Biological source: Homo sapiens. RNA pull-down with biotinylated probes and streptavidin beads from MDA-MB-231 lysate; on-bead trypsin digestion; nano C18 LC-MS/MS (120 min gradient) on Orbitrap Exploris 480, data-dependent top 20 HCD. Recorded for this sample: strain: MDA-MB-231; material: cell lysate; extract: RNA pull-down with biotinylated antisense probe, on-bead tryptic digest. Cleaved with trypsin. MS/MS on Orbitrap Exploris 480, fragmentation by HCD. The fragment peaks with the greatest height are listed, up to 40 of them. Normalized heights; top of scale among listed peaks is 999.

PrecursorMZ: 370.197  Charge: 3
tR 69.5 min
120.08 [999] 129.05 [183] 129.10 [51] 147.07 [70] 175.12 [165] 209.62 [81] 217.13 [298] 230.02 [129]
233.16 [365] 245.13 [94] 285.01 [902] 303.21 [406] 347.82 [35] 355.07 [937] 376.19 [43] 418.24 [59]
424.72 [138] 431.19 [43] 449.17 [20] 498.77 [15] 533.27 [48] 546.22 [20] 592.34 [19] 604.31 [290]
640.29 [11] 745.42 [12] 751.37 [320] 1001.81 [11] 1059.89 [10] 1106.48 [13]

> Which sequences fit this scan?
1. FLPFADDKR, probability 99%

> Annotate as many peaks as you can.
imm(F) 120.08
y2 303.21
a2 233.16
y6 751.37
PF-CO internal 217.13
y5 604.31
y1 175.12
y7++ 424.72
PF internal 245.13
y3++ 209.62
y3 418.24
y4 533.27
y6++ 376.19
PFAD internal 431.19
PFADD internal 546.22
FADD internal 449.17

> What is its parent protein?
X-ray repair cross-complementing protein 6 (XRCC6, P12956), residues 436 to 444.

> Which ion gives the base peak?
The annotation at m/z 120.08 is imm(F), which stands for the immonium ion of phenylalanine.

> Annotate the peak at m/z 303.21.
Peak m/z 303.21 -> y2: the last 2 residues (KR), charge 1+.

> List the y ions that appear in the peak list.
y1, y2, y3, y4, y5, y6 and y7.